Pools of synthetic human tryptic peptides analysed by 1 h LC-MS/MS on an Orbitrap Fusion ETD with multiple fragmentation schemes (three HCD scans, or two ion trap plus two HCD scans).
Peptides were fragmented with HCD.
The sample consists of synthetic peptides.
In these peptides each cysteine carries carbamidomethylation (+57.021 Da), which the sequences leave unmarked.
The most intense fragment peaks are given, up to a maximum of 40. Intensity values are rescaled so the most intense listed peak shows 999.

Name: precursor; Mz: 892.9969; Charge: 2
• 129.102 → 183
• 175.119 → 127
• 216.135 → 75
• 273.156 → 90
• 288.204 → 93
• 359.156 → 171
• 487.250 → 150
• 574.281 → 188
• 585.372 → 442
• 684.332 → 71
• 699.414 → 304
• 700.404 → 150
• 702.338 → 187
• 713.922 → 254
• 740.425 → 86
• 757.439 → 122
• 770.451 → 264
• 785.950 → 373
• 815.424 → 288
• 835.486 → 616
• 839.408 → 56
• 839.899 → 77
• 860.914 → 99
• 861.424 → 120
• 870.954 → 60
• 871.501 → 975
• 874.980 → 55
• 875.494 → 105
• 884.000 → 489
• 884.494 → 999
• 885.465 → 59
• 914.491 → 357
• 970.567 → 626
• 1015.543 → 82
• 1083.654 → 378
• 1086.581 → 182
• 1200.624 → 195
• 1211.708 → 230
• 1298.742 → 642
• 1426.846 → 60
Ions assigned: 884.49 (p-NH3++), 871.50 (y8+), 1298.74 (y12+), 970.57 (y9+), 835.49 (y16++), 884.00 (p-H2O++), 585.37 (y5+), 1083.65 (y10+), 785.95 (y15++), 914.49 (b9+), 699.41 (y6+), 815.42 (b8+), 770.45 (y7+), 713.92 (y13++), 1211.71 (y11+), 1200.62 (b12+), 574.28 (b6+), 702.34 (b7+), 1086.58 (b11+), 359.16 (b4+), 487.25 (b5+), 175.12 (y1+), 757.44 (y14++), 288.20 (y2+), 273.16 (int. GSK), 1015.54 (b10+), 216.14 (int. SK), 684.33 (b7-H2O+), 1426.85 (y13+)
Match: DVGSKSQLVTANPSIIR
Match probability: 99%
Modifications: none; Elemental formula: C76H133N23O26; Precursor error: +0.0 ppm; Cleavages seen: 14 of 16